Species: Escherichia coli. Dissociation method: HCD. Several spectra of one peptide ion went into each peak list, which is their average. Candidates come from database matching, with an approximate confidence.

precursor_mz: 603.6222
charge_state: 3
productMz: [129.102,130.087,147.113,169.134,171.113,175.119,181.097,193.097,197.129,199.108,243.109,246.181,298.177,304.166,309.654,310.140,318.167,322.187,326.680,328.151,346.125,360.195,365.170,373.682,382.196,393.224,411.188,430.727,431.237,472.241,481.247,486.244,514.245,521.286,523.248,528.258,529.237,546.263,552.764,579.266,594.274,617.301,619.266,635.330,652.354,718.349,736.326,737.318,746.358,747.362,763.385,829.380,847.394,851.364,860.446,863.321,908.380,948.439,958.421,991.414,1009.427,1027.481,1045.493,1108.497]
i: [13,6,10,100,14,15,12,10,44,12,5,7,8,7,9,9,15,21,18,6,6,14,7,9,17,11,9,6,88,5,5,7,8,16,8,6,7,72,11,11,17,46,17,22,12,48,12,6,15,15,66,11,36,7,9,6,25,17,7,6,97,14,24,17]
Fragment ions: y1 +R at 175.119, y3 +GQ at 360.195, y4 +A at 431.237, y5 +N(deam) at 546.263, y6 +A at 617.301, y7 +T at 718.349, y8 +E at 847.394, y9 +T at 948.439, y10 +P at 1045.493, y10++ at 523.248, b3 +ALH at 322.187, b4 +A at 393.224, b5 +Q at 521.286, y5-NH3 at 529.237, y8-H2O at 829.380, y10-H2O at 1027.481, y10-H2O++ at 514.245, b6-H2O++ at 309.654, b7-H2O at 746.358, b7-H2O++ at 373.682, int PT-CO at 171.113, int PT-H2O at 181.097, int PT at 199.108, int PTE-H2O at 310.140, int PTE at 328.151
Candidate: ALHAQN(deam)QPTETAN(deam)AGQR
Probability: 0.85
Also possible: ALHAQNQ(deam)PTETAN(deam)AGQR, 0.10
Too few site-determining ions to place the modification firmly.
Modifications: deamidation on N6 and deamidation on N13 | Theoretical neutral mass: 1807.8449 Da | Matched intensity: 45% | Bonds covered: 12 of 16 | Species: Escherichia coli | Residues whose order the peaks leave open: A1-H3, N6-Q7, G15-Q16